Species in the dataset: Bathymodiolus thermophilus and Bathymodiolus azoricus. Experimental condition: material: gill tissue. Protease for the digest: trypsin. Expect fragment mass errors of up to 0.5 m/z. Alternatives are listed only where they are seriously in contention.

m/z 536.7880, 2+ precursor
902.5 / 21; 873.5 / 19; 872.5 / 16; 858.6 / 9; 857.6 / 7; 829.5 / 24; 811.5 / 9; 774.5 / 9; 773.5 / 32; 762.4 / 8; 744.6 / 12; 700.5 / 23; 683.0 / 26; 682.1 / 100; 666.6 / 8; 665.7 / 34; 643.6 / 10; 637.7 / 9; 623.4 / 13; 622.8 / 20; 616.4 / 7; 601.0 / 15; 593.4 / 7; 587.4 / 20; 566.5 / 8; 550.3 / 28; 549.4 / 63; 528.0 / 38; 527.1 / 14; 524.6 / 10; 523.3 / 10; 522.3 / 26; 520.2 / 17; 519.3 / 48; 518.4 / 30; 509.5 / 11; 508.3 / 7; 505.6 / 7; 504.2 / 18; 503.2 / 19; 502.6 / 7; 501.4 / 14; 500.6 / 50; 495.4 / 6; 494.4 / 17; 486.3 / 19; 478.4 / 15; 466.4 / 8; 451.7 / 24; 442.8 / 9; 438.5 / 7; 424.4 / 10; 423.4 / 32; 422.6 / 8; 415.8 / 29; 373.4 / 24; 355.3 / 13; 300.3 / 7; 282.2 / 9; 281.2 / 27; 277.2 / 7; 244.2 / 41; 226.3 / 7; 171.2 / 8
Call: GLEWTLEPK
Est. probability: 0.99
Elemental formula: C50H77N11O15
Calculated monoisotopic mass: 1071.5601 Da
Precursor mass error: +1.3 ppm
Bond coverage: 5 of 8
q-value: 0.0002
Observed mass: 1071.561 Da
Order taken from the database: W4-L6, P8-K9
Peak annotations:
b2	171.2
y2-H2O	226.3
y2	244.2
b3	300.3
y3	373.4
y4 or b4	486.3
y8^2	508.3
precursor-H2O^2	528.0
b5 or y5	587.4
b6	700.5
y6	773.5
y6 isotope	774.5
b7-H2O	811.5
b7	829.5
y7	902.5